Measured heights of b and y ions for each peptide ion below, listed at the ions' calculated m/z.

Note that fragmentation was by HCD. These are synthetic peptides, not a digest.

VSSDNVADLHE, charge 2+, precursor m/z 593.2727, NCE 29
    187.108(0.380) <b2>
    285.119(0.300) <y2>
    389.167(0.030) <b4>
    398.203(0.280) <y3>
    500.223(0.020) <y9^2>
    503.210(0.110) <b5>
    513.230(0.210) <y4>
    543.739(0.070) <y10^2>
    584.267(1.000) <y5>
    602.278(0.060) <b6>
    683.336(0.250) <y6>
    797.379(0.250) <y7>
    912.406(0.200) <y8>
    999.438(0.780) <y9>
    1086.470(0.690) <y10>

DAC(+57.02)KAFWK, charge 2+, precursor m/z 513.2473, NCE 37
    147.113(1.000) <y1>
    187.071(0.368) <b2>
    333.192(0.926) <y2>
    340.200(0.059) <y5^2>
    347.102(0.412) <b3>
    347.155(0.015) <b6^2>
    420.215(0.456) <y6^2>
    455.734(0.221) <y7^2>
    475.197(0.147) <b4>
    480.261(0.441) <y3>
    546.234(0.485) <b5>
    551.298(0.765) <y4>
    679.393(0.588) <y5>
    693.302(0.427) <b6>
    839.423(0.412) <y6>
    879.382(0.015) <b7>

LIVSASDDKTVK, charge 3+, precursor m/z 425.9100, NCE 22
    147.113(0.020) <y1>
    227.175(0.160) <b2>
    295.679(0.020) <y5^2>
    396.709(0.020) <y7^2>
    432.227(0.070) <y8^2>
    475.743(0.270) <y9^2>
    525.277(1.000) <y10^2>
    581.819(0.110) <y11^2>
    705.378(0.010) <y6>
    792.410(0.040) <y7>
    863.447(0.050) <y8>
    950.479(0.050) <y9>

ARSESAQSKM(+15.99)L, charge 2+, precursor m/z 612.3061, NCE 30
    228.146(0.040) <b2>
    279.137(0.450) <y2>
    407.232(0.090) <y3>
    444.220(0.030) <b4>
    473.241(0.070) <b9^2>
    494.264(0.110) <y4>
    546.759(0.320) <b10^2>
    602.289(0.100) <b6>
    693.360(0.030) <y6>
    730.348(0.380) <b7>
    817.380(0.280) <b8>
    945.475(1.000) <b9>

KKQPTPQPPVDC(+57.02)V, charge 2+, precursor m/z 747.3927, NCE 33
    118.086(0.020) <y1>
    257.197(0.060) <b2>
    278.117(0.230) <y2>
    385.256(0.200) <b3>
    393.144(0.080) <y3>
    404.737(0.020) <b7^2>
    453.264(0.070) <b8^2>
    482.309(0.050) <b4>
    501.790(0.040) <b9^2>
    551.324(0.040) <b10^2>
    583.356(0.090) <b5>
    589.265(0.140) <y5>
    608.838(0.080) <b11^2>
    680.409(0.040) <b6>
    686.318(1.000) <y6>
    688.853(0.070) <b12^2>
    808.468(0.370) <b7>
    905.520(0.030) <b8>
    911.429(0.060) <y8>
    1012.477(0.010) <y9>
    1101.641(0.090) <b10>
    1109.530(0.030) <y10>
    1216.668(0.060) <b11>

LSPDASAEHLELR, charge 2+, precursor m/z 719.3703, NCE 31
    175.119(0.080) <y1>
    201.123(0.070) <b2>
    288.203(0.140) <y2>
    413.203(0.010) <b4>
    417.246(0.050) <y3>
    477.754(0.040) <y8^2>
    484.240(0.020) <b5>
    513.272(0.190) <y9^2>
    530.330(0.090) <y4>
    570.786(0.080) <y10^2>
    619.312(1.000) <y11^2>
    662.828(0.160) <y12^2>
    667.389(0.160) <y5>
    796.431(0.130) <y6>
    867.468(0.150) <y7>
    908.411(0.020) <b9>
    954.500(0.290) <y8>
    1021.495(0.010) <b10>
    1025.537(0.230) <y9>
    1140.564(0.150) <y10>
    1150.537(0.030) <b11>
    1237.617(0.140) <y11>
    1324.649(0.020) <y12>

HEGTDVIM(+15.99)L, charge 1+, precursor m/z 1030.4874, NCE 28
    267.109(0.190) <b2>
    279.137(0.080) <y2>
    324.130(0.020) <b3>
    392.221(0.090) <y3>
    425.178(0.070) <b4>
    540.205(0.460) <b5>
    639.273(0.770) <b6>
    707.364(0.020) <y6>
    752.357(1.000) <b7>
    764.386(0.080) <y7>
    893.428(0.040) <y8>
    899.393(0.290) <b8>

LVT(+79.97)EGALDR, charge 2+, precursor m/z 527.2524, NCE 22
    175.119(0.070) <y1>
    213.160(0.720) <b2>
    290.146(0.080) <y2>
    394.174(0.220) <b3>
    403.230(0.130) <y3>
    421.176(0.020) <y7^2>
    470.710(0.160) <y8^2>
    474.267(0.090) <y4>
    523.216(0.140) <b4>
    531.289(0.700) <y5>
    580.238(0.030) <b5>
    651.275(0.020) <b6>
    660.331(0.300) <y6>
    764.359(0.010) <b7>
    841.345(1.000) <y7>
    879.386(0.030) <b8>
    940.414(0.080) <y8>

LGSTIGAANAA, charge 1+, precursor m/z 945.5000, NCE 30
    171.113(0.341) <b2>
    258.145(0.182) <b3>
    275.135(0.455) <y3>
    346.172(0.182) <y4>
    359.193(0.886) <b4>
    474.231(0.523) <y6>
    587.315(0.205) <y7>
    600.335(0.386) <b7>
    671.372(0.295) <b8>
    785.415(0.205) <b9>
    856.452(1.000) <b10>